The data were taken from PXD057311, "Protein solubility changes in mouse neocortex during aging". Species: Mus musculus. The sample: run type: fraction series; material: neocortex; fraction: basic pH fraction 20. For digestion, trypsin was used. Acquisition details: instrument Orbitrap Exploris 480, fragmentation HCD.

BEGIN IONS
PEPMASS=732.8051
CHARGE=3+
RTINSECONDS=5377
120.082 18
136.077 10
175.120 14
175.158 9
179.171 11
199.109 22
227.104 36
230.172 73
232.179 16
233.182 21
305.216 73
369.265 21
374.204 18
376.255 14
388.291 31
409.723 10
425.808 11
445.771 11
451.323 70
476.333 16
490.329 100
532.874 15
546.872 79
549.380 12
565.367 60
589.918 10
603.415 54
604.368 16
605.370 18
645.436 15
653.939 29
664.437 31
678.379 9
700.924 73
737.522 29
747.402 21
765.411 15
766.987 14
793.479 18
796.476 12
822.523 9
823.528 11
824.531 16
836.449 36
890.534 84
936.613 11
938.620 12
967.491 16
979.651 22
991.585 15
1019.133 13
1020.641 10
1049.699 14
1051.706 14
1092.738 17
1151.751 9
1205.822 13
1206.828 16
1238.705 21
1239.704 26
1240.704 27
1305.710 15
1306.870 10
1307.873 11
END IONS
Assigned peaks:
mz,ion
451.323,y1
565.367,y2
664.437,y3
793.479,y4
890.534,y5
445.771,y5++
991.585,y6
737.522,b1
369.265,b1++
425.808,b2++
979.651,b3
490.329,b3++
1092.738,b4
546.872,b4++
1205.822,b5
603.415,b5++
1306.870,b6
653.939,b6++
766.987,b8++
199.109,int. TP
227.104,int. PE
305.216,whole tag
1206.828,b5 isotope
1307.873,b6 isotope
Putative peptide: (+304.21)-K(+304.21)IEILTPEVNK(+304.21) 99%
Modified residues: a TMTpro tag on the N-terminus, a TMTpro tag on K1 and a TMTpro tag on K11
Theoretical neutral mass: 2195.3711 Da
Organism: Mus musculus
Precursor neutral mass: 2195.393 Da
Stretches of unproven order: none